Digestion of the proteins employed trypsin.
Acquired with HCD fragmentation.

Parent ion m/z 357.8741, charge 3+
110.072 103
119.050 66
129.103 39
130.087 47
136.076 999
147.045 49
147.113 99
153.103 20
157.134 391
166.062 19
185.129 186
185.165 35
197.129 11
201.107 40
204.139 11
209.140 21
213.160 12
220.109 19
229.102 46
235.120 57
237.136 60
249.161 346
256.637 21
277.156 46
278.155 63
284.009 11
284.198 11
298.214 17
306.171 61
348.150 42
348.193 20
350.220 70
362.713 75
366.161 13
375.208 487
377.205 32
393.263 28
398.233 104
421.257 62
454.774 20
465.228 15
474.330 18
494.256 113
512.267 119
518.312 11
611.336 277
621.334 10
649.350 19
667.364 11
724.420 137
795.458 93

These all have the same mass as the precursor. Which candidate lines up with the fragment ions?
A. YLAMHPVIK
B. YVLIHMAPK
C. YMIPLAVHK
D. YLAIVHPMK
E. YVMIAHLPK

Select D (YLAIVHPMK). Matched fragment ions of the b and y series: 8 for A, 2 for B, 2 for C, 14 for D and 2 for E.

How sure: secure, 99%
Annotated peaks: 110.072 (immonium H), 129.103 (y(1)-H2O), 130.087 (y(1)-NH3), 136.076 (immonium Y), 147.113 (y(1)), 157.134 (int(LA-CO)), 185.129 (int(LA)), 185.165 (int(IV-CO)), 201.107 (int(PM-CO)), 209.140 (int(VH-CO)), 213.160 (int(IV)), 229.102 (int(PM)), 235.120 (int(HP)), 237.136 (int(VH)), 249.161 (a(2)), 256.637 (y(4)++), 277.156 (b(2)), 278.155 (y(2)), 284.198 (int(AIV)), 298.214 (int(LAI)), 306.171 (y(5)++), 348.193 (b(3)), 350.220 (int(IVH)), 362.713 (y(6)++), 366.161 (int(HPM)), 375.208 (y(3)), 398.233 (y(7)++), 421.257 (int(AIVH)), 454.774 (y(8)++), 465.228 (int(VHPM)), 494.256 (y(4)-H2O), 512.267 (y(4)), 611.336 (y(5)), 724.420 (y(6)), 795.458 (y(7))